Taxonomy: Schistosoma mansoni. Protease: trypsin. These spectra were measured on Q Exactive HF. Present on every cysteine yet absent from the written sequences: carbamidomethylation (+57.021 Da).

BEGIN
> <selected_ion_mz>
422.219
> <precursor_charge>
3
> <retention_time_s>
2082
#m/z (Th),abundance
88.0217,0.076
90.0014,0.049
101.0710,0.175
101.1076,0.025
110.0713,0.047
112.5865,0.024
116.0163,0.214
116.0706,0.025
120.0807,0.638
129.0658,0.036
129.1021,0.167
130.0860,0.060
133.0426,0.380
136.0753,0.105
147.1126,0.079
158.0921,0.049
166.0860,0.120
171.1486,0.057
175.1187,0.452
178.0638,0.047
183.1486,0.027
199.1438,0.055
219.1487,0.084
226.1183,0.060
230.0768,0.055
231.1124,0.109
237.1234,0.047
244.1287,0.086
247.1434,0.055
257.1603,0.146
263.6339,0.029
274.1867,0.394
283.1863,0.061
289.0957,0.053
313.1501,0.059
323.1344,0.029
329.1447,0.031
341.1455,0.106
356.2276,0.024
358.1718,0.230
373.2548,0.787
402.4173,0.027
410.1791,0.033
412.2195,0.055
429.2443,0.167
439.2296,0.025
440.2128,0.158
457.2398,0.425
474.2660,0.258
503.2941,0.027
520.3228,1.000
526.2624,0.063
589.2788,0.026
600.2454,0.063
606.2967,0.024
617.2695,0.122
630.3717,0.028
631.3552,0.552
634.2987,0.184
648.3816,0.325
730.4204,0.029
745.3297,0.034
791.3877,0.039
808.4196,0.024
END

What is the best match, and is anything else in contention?
KDNVCQFVVR
Confidence: secure, 99%

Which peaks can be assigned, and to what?
y1 175.1187; y2 274.1867; y3 373.2548; y4 520.3228; y5 648.3816; y6 808.4196; b2 244.1287; b3 358.1718; b4 457.2398; b5 617.2695; b6 745.3297; y1-NH3 158.0921; y2-NH3 257.1603; y3-NH3 356.2276; y4-NH3 503.2941; y5-NH3 631.3552; y6-NH3 791.3877; b2-H2O 226.1183; b3-NH3 341.1455; b4-H2O 439.2296; b4-NH3 440.2128; b5-NH3 600.2454; a1 101.1076; a4 429.2443; a5 589.2788; int VV-CO 171.1486; int VV 199.1438; int FV-CO 219.1487; int DN 230.0768; int FV 247.1434; int CQ 289.0957; int DNV 329.1447; Imm-Q 101.0710; Imm-F 120.0807; Imm-C(cam) 133.0426

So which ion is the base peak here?
The m/z 520.3228 peak is y4, meaning the last 4 residues (FVVR), charge 1+.

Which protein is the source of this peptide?
40S ribosomal protein S6 (G4LXT2), residues 150 to 159.

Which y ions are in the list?
y1, y2, y3, y4, y5 and y6.

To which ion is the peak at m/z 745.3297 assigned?
m/z 745.3297, ion b6, the first 6 residues (KDNVCQ), charge 1+.